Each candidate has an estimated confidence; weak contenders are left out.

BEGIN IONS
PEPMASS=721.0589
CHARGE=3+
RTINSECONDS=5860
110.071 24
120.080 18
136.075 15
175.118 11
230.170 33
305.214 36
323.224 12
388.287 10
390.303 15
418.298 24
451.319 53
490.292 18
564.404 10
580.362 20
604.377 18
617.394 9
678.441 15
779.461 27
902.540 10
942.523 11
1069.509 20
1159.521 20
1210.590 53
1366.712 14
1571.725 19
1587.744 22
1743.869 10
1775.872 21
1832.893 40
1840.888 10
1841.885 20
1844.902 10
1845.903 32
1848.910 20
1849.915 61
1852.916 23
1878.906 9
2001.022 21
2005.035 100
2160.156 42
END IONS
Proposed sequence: unidentified

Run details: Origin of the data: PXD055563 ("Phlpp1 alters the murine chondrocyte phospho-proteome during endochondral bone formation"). Organism of origin: Mus musculus. Sample conditions: material: chondrocytes; extract: total protein (unenriched); fraction: 09. Digestion enzyme: trypsin. Acquisition was done on Orbitrap Fusion Lumos.